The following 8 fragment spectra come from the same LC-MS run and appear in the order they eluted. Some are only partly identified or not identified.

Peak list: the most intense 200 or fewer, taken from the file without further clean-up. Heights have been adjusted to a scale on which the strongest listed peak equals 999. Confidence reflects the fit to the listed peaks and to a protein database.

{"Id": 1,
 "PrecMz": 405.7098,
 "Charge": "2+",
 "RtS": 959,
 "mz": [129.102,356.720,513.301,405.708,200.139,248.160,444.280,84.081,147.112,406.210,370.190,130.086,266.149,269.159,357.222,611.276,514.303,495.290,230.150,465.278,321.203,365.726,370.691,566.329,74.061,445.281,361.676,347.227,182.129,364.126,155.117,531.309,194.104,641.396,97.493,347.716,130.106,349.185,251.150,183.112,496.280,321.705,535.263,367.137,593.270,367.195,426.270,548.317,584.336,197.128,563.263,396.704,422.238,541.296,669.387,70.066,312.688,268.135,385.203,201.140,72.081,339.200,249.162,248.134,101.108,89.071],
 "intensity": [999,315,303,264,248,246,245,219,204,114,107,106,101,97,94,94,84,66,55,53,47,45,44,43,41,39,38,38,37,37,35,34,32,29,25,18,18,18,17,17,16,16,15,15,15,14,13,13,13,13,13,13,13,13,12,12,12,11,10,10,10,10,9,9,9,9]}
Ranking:
1) AKS(ph)PVTK 98%
Peak identities:
- y1-H2O, 129.102
- precursor-H3PO4^2, 356.720
- y5-H3PO4, 513.301
- precursor^2, 405.708
- b2, 200.139
- y2, 248.160
- y4, 444.280
- immonium K-NH3, 84.081
- y1, 147.112
- precursor^2 M+1, 406.210
- y6^2, 370.190
- y1-NH3, 130.086
- b3-H3PO4, 269.159
- precursor-H3PO4^2 M+1, 357.222
- y5, 611.276
- y5-H3PO4 M+1, 514.303
- y2-H2O, 230.150
- b5-H3PO4, 465.278
- y6-H3PO4^2, 321.203
- y6^2 M+1, 370.691
- b6-H3PO4, 566.329
- immonium T, 74.061
- y4 M+1, 445.281
- y6-NH3^2, 361.676
- y3, 347.227
- b2-H2O, 182.129
- S(ph)PV internal, 364.126
- y6-H3PO4, 641.396
- y1-H2O M+1, 130.106
- b2-NH3, 183.112
- y6-H3PO4^2 M+1, 321.705
- b3, 367.137
- y5-H2O, 593.270
- y4-H2O, 426.270
- PV internal, 197.128
- precursor-H2O^2, 396.704
- immonium P, 70.066
- b2 M+1, 201.140
- immonium V, 72.081
- y2 M+1, 249.162
- immonium K, 101.108

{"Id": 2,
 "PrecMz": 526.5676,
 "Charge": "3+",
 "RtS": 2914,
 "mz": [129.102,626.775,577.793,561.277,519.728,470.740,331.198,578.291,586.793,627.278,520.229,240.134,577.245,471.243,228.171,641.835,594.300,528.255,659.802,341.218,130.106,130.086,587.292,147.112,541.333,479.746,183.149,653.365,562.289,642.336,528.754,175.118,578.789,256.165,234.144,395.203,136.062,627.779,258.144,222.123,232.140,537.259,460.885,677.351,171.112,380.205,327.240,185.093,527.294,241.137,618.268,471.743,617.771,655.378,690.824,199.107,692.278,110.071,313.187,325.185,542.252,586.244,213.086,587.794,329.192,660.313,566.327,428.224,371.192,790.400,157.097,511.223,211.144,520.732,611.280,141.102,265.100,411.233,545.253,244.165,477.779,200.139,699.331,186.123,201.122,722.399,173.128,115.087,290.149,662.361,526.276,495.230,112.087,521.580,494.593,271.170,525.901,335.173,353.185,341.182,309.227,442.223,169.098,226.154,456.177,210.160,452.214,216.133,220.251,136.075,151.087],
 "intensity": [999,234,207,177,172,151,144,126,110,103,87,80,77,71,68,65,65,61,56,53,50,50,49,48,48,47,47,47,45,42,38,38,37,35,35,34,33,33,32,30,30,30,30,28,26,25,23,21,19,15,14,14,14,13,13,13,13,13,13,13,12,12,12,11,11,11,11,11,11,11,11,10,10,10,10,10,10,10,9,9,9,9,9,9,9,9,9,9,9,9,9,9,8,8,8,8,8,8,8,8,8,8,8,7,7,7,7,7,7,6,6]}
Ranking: not identified

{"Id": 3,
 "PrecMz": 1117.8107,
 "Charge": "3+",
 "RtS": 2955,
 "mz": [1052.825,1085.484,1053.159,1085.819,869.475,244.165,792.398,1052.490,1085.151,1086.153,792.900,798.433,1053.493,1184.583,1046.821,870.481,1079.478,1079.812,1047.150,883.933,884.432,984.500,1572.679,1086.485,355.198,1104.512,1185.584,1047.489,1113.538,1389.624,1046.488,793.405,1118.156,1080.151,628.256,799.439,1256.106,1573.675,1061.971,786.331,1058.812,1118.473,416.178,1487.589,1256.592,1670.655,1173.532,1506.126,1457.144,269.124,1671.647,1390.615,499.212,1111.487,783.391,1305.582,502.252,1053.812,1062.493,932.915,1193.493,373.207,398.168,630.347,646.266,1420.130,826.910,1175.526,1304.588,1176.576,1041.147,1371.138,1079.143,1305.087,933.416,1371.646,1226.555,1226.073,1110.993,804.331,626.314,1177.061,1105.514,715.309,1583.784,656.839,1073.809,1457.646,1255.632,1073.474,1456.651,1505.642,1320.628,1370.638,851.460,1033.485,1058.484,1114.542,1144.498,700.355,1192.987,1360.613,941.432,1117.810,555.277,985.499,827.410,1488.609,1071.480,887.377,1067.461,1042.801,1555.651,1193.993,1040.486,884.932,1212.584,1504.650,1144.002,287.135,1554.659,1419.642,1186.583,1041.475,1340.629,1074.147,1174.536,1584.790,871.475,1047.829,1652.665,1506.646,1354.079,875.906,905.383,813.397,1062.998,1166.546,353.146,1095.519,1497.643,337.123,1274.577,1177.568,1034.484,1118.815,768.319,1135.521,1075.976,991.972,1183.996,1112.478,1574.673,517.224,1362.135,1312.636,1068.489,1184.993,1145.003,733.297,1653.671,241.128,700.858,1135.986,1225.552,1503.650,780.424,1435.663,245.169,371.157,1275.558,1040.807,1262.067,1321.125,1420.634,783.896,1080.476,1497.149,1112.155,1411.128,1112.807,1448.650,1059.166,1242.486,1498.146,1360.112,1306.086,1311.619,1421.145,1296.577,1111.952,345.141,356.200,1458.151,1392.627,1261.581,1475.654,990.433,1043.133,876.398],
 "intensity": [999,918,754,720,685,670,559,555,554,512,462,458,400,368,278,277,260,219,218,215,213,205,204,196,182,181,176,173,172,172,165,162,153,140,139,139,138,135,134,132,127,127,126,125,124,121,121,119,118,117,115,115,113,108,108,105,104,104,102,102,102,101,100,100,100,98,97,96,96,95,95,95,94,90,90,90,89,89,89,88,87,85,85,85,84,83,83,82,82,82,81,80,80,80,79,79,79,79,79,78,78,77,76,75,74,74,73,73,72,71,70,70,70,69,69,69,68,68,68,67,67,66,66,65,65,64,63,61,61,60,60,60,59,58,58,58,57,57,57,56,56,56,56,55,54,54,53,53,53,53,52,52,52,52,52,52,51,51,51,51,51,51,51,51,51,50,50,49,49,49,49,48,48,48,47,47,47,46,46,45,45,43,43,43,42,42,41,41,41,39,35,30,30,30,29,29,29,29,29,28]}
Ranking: not identified

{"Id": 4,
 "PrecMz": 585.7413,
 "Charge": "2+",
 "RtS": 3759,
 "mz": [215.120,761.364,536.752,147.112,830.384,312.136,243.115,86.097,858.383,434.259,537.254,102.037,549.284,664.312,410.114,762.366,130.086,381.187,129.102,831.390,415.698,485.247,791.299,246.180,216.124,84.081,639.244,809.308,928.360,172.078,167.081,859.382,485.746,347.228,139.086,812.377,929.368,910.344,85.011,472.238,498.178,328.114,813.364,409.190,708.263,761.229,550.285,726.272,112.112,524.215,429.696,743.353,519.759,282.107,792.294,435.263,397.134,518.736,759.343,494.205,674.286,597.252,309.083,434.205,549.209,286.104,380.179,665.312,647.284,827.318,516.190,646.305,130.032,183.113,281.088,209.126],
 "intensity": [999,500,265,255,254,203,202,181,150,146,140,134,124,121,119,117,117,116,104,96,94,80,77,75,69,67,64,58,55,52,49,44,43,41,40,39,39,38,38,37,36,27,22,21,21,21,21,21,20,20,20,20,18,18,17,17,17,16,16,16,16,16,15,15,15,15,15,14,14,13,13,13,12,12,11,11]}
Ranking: not identified

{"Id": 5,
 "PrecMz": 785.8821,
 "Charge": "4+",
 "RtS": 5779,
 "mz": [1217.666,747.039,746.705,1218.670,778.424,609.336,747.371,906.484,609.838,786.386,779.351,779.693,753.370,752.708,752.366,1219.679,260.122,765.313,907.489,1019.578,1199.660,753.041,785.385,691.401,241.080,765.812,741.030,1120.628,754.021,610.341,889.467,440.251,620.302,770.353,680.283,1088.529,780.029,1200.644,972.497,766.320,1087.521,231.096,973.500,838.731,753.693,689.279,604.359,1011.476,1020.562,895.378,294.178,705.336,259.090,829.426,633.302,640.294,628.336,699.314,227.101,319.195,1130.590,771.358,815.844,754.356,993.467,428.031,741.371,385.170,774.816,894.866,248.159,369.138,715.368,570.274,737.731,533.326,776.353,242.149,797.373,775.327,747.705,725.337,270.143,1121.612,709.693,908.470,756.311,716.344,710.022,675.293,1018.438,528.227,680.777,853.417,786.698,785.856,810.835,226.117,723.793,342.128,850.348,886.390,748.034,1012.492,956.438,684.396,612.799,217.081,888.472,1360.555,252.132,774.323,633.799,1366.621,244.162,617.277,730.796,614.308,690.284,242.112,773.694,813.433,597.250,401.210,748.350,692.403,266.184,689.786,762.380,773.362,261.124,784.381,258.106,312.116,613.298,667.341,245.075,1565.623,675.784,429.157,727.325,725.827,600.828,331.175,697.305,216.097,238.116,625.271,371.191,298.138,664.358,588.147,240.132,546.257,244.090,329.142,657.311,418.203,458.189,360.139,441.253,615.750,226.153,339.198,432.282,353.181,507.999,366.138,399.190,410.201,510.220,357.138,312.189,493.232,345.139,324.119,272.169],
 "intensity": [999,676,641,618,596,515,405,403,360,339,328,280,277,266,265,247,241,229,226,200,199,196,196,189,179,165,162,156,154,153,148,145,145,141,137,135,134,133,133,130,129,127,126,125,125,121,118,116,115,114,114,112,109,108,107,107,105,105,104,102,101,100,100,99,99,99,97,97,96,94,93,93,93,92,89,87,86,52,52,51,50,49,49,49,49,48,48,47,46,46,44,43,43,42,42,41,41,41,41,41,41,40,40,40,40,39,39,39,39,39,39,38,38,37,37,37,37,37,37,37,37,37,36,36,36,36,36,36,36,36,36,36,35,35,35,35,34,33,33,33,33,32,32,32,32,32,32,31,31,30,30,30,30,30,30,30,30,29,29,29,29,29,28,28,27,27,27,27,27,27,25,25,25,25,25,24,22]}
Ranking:
1) SATPATDGRAT(ph)PATEESTVPTIQSSATLATK 65%
2) SATPAT(ph)DGRATPATEESTVPTIQSSATLATK 10%
Same sequence; the site is what is uncertain.
Peak identities (top candidate):
- y12, 1217.666
- y12 M+1, 1218.670
- y8, 778.424
- y12^2, 609.336
- y9, 906.484
- y12^2 M+1, 609.838
- y12 M+2, 1219.679
- b3, 260.122
- y9 M+1, 907.489
- y12-H2O, 1199.660
- y12^2 M+2, 610.341
- PTIQ internal, 440.251
- y12-NH3, 1200.644
- y6, 604.359
- b11-H3PO4, 1011.476
- PTI-H2O internal, 294.178
- b15-H3PO4^2, 705.336
- y3, 319.195
- PATD internal, 385.170
- y2, 248.159
- y5, 533.326
- ATP internal, 270.143
- PATEE internal, 528.227
- TEE-H2O internal, 342.128
- y9-H2O, 888.472
- ATP-H2O internal, 252.132
- PTIQSS internal, 614.308
- b3-H2O, 242.112
- b3 M+1, 261.124
- y12-NH3^2, 600.828
- TPAT internal, 371.191
- TEE internal, 360.139
- PTIQ internal M+1, 441.253
- y4, 432.282
- b5-H2O, 410.201
- PTI internal, 312.189
- ATDG internal, 345.139

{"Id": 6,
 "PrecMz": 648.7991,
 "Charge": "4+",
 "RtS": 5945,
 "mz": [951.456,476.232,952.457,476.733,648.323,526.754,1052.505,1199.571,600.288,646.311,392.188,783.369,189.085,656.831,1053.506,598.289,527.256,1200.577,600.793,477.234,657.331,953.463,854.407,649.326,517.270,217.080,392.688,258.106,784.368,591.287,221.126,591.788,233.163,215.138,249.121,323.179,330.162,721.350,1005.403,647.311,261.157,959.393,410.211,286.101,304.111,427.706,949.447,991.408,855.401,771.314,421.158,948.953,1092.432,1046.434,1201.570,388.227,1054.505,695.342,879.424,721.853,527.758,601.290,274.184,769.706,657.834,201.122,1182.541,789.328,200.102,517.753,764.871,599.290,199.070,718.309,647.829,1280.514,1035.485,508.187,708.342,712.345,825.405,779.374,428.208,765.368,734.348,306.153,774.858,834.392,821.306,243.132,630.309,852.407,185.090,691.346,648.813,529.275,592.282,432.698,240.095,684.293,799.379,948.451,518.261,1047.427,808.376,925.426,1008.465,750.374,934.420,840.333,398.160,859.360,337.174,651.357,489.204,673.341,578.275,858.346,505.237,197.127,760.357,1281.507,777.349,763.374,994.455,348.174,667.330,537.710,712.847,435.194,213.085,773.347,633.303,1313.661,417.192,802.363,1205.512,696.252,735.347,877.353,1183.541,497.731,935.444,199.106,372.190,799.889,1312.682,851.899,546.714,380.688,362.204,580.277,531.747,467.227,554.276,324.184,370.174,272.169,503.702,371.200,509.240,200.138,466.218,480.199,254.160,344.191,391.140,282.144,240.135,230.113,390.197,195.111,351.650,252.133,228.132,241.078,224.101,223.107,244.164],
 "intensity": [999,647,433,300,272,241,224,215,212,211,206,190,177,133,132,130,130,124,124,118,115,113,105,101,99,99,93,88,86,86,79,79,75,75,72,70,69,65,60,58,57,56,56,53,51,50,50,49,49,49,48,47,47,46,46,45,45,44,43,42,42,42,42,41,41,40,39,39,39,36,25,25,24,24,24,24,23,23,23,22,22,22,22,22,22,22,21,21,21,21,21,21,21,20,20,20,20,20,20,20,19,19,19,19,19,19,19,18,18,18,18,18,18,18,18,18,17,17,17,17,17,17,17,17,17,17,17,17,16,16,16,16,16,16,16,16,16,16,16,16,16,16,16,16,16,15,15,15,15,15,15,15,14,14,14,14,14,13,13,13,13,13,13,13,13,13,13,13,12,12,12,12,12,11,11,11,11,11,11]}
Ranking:
1) TSSPRS(ph)PPSSSEIFTPAHEENVR 55%
2) TSS(ph)PRSPPSSSEIFTPAHEENVR 40%
Same sequence; the site is what is uncertain.
Peak identities (top candidate):
- y8, 951.456
- y8^2, 476.232
- y8 M+1, 952.457
- y8^2 M+1, 476.733
- y9^2, 526.754
- y9, 1052.505
- y10, 1199.571
- y10^2, 600.288
- y5, 646.311
- y6^2, 392.188
- y6, 783.369
- b2, 189.085
- y11^2, 656.831
- y9 M+1, 1053.506
- b6-H3PO4, 598.289
- y9^2 M+1, 527.256
- y10 M+1, 1200.577
- y10^2 M+1, 600.793
- SEIF internal, 477.234
- y11^2 M+1, 657.331
- y8 M+2, 953.463
- y7, 854.407
- y4, 517.270
- SE internal, 217.080
- y6^2 M+1, 392.688
- b3-H2O, 258.106
- y6 M+1, 784.368
- y10-H2O^2, 591.287
- FT-CO internal, 221.126
- y10-H2O^2 M+1, 591.788
- IF-CO internal, 233.163
- EI-CO internal, 215.138
- FT internal, 249.121
- SEI internal, 330.162
- y12^2, 721.350
- y5 M+1, 647.311
- IF internal, 261.157
- b9-H2O, 959.393
- SSE-H2O internal, 286.101
- SSE internal, 304.111
- y7^2, 427.706
- y17^2 M+1, 949.447
- PRS(ph) internal, 421.158
- y17^2, 948.953
- y10 M+2, 1201.570
- y3, 388.227
- y9 M+2, 1054.505
- b7-H3PO4, 695.342
- b9-H3PO4, 879.424
- y12^2 M+1, 721.853
- y9^2 M+2, 527.758
- y10^2 M+2, 601.290
- y2, 274.184
- y11^2 M+2, 657.834
- b12-H3PO4, 1182.541
- y9-H2O^2, 517.753
- y13^2, 764.871
- b6-H3PO4 M+1, 599.290
- SE-H2O internal, 199.070
- b12, 1280.514
- y9-NH3, 1035.485
- SPRS(ph) internal, 508.187
- y12-H2O^2, 712.345
- y7^2 M+1, 428.208
- y13^2 M+1, 765.368
- PAH internal, 306.153
- EI internal, 243.132
- y15^2 M+1, 852.407
- SP internal, 185.090
- b5, 529.275
- y14-H2O^2, 799.379
- y14^2, 808.376
- b9^2, 489.204
- b12 M+1, 1281.507
- b7-H3PO4^2, 348.174
- y12-H2O^2 M+1, 712.847
- PAHE internal, 435.194
- SSEI internal, 417.192
- b12-H3PO4 M+1, 1183.541
- TP internal, 199.106
- EIF-H2O internal, 372.190
- y15^2, 851.899
- IFT internal, 362.204
- y8-H2O^2, 467.227
- y3-NH3, 371.200
- b9-H2O^2, 480.199
- PR internal, 254.160
- SSSE internal, 391.140
- PPS internal, 282.144
- EIF internal, 390.197
- PP internal, 195.111

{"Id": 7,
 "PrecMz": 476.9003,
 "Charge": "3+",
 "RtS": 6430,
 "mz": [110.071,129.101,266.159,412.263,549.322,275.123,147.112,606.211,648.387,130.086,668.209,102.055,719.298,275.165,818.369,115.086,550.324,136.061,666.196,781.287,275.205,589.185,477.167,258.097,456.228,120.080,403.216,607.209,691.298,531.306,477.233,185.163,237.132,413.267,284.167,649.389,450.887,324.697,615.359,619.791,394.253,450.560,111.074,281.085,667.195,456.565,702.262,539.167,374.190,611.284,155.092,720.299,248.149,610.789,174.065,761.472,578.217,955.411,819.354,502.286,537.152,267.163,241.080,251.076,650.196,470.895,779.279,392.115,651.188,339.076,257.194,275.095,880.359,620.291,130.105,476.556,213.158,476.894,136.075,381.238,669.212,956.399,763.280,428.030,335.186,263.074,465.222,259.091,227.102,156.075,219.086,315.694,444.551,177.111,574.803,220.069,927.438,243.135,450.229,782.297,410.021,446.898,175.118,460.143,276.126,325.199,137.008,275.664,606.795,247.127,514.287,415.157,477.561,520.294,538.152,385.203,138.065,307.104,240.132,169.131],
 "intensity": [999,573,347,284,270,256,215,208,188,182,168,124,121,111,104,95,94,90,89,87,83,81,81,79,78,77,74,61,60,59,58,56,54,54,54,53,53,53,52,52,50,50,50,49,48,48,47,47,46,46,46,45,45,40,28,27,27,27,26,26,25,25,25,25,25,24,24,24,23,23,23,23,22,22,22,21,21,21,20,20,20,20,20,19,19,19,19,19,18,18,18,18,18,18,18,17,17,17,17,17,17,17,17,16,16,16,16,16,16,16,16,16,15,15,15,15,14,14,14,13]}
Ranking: unassigned

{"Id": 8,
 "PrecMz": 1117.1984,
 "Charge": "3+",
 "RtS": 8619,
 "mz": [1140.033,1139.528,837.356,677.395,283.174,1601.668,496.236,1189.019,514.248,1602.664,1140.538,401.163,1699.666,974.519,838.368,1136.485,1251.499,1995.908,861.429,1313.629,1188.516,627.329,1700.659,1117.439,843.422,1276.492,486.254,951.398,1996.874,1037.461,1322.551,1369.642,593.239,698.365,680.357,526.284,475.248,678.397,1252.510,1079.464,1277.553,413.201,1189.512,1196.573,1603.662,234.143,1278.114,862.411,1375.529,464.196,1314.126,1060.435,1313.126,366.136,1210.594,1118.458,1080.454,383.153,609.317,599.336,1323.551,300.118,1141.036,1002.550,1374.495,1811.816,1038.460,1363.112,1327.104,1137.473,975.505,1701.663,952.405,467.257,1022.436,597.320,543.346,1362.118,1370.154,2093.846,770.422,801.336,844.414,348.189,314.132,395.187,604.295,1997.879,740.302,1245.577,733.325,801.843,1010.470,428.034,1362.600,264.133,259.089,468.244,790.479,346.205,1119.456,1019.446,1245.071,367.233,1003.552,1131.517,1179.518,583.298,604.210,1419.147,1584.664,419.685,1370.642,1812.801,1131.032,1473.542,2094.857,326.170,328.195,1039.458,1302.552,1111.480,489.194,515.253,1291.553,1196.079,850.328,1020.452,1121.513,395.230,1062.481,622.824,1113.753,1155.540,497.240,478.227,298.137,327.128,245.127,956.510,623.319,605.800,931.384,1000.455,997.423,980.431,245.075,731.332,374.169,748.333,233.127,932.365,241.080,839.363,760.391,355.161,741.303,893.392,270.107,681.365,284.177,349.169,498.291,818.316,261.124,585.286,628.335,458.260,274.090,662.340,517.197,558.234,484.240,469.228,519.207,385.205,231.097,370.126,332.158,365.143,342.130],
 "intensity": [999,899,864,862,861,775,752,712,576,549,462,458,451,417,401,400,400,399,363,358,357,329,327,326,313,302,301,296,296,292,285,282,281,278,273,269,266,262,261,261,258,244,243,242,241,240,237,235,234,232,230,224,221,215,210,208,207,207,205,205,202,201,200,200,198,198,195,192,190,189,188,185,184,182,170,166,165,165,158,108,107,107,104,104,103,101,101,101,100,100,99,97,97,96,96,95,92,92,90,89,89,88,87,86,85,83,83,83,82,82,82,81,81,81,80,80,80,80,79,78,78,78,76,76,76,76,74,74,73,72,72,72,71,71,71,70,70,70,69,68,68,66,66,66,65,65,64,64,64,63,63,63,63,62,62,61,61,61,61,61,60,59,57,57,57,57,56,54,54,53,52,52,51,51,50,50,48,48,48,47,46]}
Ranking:
1) TPDSLIAYIPGKPSPIPEVSEES(ph)EEEEQAK 80%
2) TPDSLIAYIPGKPSPIPEVS(ph)EESEEEEQAK 10%
Same sequence; the site is what is uncertain.
Peak identities (top candidate):
- y21-H3PO4^2 M+1, 1140.033
- y21-H3PO4^2, 1139.528
- PGK internal, 283.174
- y14-H3PO4, 1601.668
- b5-H2O, 496.236
- y21^2 M+1, 1189.019
- b5, 514.248
- y14-H3PO4 M+1, 1602.664
- y21-H3PO4^2 M+2, 1140.538
- b4, 401.163
- y14, 1699.666
- b9, 974.519
- y18-H3PO4, 1995.908
- b8, 861.429
- y24-H3PO4^2 M+1, 1313.629
- y21^2, 1188.516
- b6, 627.329
- y14 M+1, 1700.659
- b8-H2O, 843.422
- y11-H3PO4, 1276.492
- a5, 486.254
- y25-H3PO4^2, 1369.642
- b7, 698.365
- b7-H2O, 680.357
- PDSLI internal, 526.284
- y4, 475.248
- PDSL internal, 413.201
- y21^2 M+2, 1189.512
- y14-H3PO4 M+2, 1603.662
- y24-H3PO4^2 M+2, 1314.126
- y9-H3PO4, 1060.435
- y24-H3PO4^2, 1313.126
- b4-H2O, 383.153
- b6-H2O, 609.317
- a6, 599.336
- PDS internal, 300.118
- y21-H3PO4^2 M+3, 1141.036
- y11, 1374.495
- y16-H3PO4, 1811.816
- y14 M+2, 1701.663
- PGKPS internal, 467.257
- PDSLIA internal, 597.320
- y24^2, 1362.118
- y25-H3PO4^2 M+1, 1370.154
- y18, 2093.846
- y14-H3PO4^2, 801.336
- IAY internal, 348.189
- b3, 314.132
- y5, 604.295
- y22^2 M+1, 1245.577
- y6, 733.325
- y14-H3PO4^2 M+1, 801.843
- EE internal, 259.089
- y3, 346.205
- y22^2, 1245.071
- y21-H2O^2, 1179.518
- y12, 1473.542
- y18 M+1, 2094.857
- PEV internal, 326.170
- y3-H2O, 328.195
- y19^2, 1111.480
- b5 M+1, 515.253
- y22-H3PO4^2, 1196.079
- y14^2, 850.328
- y19-H3PO4^2, 1062.481
- b5-H2O M+1, 497.240
- b9-H2O, 956.510
- y8-H3PO4, 931.384
- EE-H2O internal, 241.080
- b15-H2O^2, 760.391
- b7-H2O M+1, 681.365
- PGK internal M+1, 284.177
- b6 M+1, 628.335
- EE-CO internal, 231.097

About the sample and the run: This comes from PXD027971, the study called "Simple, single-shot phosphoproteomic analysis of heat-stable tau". Species in the dataset: Macaca mulatta and Rattus norvegicus. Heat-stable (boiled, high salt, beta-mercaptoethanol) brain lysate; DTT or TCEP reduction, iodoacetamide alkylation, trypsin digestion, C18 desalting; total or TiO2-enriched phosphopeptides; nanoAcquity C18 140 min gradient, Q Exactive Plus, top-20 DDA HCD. Experimental condition: material: dorsolateral prefrontal cortex; time: 15.5 years of age; age group: young; extract: heat-stable fraction, TiO2 phosphopeptide enrichment. Digestion of the proteins employed trypsin.